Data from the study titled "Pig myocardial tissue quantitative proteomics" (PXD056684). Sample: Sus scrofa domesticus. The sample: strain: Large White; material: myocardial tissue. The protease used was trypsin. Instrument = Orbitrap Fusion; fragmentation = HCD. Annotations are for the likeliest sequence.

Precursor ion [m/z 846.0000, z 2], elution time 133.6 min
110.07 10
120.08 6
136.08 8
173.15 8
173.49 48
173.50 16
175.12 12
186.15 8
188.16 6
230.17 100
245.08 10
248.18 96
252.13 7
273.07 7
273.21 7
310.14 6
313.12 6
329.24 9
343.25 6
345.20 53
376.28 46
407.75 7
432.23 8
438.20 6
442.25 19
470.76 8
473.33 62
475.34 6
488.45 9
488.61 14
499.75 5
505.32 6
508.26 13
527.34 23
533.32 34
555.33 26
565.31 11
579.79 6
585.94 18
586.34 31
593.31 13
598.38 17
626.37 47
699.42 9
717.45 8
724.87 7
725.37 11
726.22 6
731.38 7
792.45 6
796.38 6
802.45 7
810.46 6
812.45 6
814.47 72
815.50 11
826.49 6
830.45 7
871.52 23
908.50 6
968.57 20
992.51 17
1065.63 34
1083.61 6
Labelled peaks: y1+ +K[TMT6plex] at 376.28, y2+ +P at 473.33, y4+ +PF at 717.45, y6+ +GP at 871.52, y7+ +P at 968.57, y8+ +P at 1065.63, y8++ at 533.32, b1+ +[TMT6plex]-D at 345.20, b2+ +P at 442.25, b3+ +I at 555.33, b4+ +A at 626.37, a3+ at 527.34, a4+ at 598.38, PPG internal at 252.13, PPGPPF internal at 593.31, immonium F at 120.08, intact tag at 230.17
Sequences that fit:
#1 [TMT6plex]-DPIAPPGPPFPK[TMT6plex]	very high
Calculated monoisotopic mass: 1689.9860 Da
Intensity explained: 47%
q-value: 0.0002
Precursor neutral mass: 1689.985 Da